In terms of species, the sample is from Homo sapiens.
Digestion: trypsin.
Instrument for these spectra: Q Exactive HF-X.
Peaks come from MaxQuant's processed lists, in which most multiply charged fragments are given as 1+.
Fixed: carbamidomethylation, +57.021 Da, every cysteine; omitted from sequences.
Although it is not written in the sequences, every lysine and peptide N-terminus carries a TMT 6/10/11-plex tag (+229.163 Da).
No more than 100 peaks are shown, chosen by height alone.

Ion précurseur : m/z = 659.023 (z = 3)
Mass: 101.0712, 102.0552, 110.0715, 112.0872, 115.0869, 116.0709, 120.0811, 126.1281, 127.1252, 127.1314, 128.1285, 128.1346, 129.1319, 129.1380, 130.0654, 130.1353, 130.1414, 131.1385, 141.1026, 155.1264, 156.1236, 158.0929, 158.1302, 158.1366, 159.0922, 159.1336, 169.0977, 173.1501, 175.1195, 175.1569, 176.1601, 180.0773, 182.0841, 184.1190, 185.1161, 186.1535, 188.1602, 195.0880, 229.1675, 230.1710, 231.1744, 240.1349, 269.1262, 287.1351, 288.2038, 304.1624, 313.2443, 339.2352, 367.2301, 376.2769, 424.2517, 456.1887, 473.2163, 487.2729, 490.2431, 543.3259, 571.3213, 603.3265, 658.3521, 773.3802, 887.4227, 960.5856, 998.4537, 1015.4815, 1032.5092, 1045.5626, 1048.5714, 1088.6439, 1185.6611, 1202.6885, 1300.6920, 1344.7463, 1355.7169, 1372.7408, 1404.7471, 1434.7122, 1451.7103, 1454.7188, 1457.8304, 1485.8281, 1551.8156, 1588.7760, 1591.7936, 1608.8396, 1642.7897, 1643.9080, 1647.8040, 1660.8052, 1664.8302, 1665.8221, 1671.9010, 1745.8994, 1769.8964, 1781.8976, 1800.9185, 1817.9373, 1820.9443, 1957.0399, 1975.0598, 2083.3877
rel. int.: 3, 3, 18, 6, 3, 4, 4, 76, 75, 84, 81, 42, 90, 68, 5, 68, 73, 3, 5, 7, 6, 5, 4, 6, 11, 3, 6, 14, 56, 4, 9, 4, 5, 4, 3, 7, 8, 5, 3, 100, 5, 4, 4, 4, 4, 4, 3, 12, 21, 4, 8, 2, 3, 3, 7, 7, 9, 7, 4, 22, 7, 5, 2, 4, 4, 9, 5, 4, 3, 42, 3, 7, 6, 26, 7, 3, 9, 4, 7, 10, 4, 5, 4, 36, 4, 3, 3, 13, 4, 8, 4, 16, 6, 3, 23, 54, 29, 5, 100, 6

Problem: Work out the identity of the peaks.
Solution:
| m/z | ion |
|---|---|
| 175.12 | y1+ |
| 304.16 | y2+ |
| 490.24 | y3+ |
| 603.33 | y4+ |
| 960.59 | y5+ |
| 1088.64 | y6+ |
| 1202.69 | y7+ |
| 1404.75 | y9+ |
| 1551.82 | y10+ |
| 1608.84 | y11+ |
| 367.23 | b1+ |
| 184.12 | b1++ |
| 424.25 | b2+ |
| 571.32 | b3+ |
| 773.38 | b5+ |
| 887.42 | b6+ |
| 1015.48 | b7+ |
| 1372.74 | b8+ |
| 1485.83 | b9+ |
| 1671.90 | b10+ |
| 158.09 | y1-NH3+ |
| 287.14 | y2-NH3+ |
| 473.22 | y3-NH3+ |
| 1185.66 | y7-NH3+ |
| 1300.69 | y8-NH3+ |
| 998.45 | b7-NH3+ |
| 1355.72 | b8-NH3+ |
| 339.24 | a1+ |
| 543.33 | a3+ |
| 1344.75 | a8+ |
| 1457.83 | a9+ |
| 1643.91 | a10+ |
| 1975.06 | prec+ |
| 101.07 | Q immonium |
| 102.06 | E immonium |
| 110.07 | H immonium |
| 112.09 | R-NH3 immonium |
| 120.08 | F immonium |
| 159.09 | W immonium |
| 230.17 | tag ion |
| 126.13 | tag reporter |
| 127.13 | tag reporter |
| 127.13 | tag reporter |
| 128.13 | tag reporter |
| 128.13 | tag reporter |
| 129.13 | tag reporter |
| 129.14 | tag reporter |
| 130.14 | tag reporter |
| 130.14 | tag reporter |
| 131.14 | tag reporter |
| 231.17 | tag ion iso1 |

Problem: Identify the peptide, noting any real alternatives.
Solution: HGFSDNQKLWER
Assignment confidence: 99%
Lower-ranked matches: none found